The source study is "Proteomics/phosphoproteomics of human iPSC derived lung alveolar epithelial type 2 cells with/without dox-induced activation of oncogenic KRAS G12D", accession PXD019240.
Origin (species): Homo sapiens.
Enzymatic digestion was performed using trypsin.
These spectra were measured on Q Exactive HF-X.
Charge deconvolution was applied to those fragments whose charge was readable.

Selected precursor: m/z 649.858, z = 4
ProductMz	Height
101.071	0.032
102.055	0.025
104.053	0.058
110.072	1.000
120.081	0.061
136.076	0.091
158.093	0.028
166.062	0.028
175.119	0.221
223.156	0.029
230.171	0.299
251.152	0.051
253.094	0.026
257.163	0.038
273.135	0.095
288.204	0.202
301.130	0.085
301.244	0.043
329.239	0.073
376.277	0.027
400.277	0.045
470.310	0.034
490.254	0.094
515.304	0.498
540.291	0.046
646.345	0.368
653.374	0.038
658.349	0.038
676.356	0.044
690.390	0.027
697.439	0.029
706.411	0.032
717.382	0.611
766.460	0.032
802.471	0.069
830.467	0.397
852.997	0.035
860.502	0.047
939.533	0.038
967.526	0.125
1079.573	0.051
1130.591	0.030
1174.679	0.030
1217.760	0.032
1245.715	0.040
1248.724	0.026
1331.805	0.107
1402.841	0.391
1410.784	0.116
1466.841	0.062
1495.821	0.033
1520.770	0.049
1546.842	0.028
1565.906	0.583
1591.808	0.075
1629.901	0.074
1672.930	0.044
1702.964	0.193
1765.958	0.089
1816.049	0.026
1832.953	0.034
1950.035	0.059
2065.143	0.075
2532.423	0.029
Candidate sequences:
1) [TMT6plex]-VADMALHYANK[TMT6plex]YNIM[Oxidation]LVR (99%)
Modified residues: a TMT 6/10/11-plex tag on the N-terminus, a TMT 6/10/11-plex tag on K11 and oxidation on M15
Molecular formula: C111[13C]8H192N28[15N]2O30S2
Species: Homo sapiens
Order not shown by the fragments: A9-K11, Y12-N13, I14-V17
Fragment matches: 104.053 -> M immonium; 110.072 -> H immonium; 136.076 -> Y immonium; 158.093 -> y1-NH3; 175.119 -> y1; 223.156 -> internal LH-CO; 230.171 -> cleaved tag; 251.152 -> internal LH; 257.163 -> y2-NH3; 273.135 -> internal HY-CO; 301.130 -> internal HY; 301.244 -> a1; 329.239 -> b1; 400.277 -> b2; 470.310 -> y4-CH4SO; 515.304 -> b3; 646.345 -> b4; 697.439 -> y6-CH4SO; 706.411 -> internal YANK[TMT6plex]; 717.382 -> b5; 802.471 -> a6; 830.467 -> b6; 860.502 -> y7-CH4SO; 939.533 -> a7; 967.526 -> b7; 1130.591 -> b8; 1217.760 -> y8-CH4SO; 1331.805 -> y9-CH4SO; 1402.841 -> y10-CH4SO; 1466.841 -> y10; 1565.906 -> y11-CH4SO; 1629.901 -> y11; 1672.930 -> b11; 1702.964 -> y12-CH4SO; 1816.049 -> y13-CH4SO; 1950.035 -> b13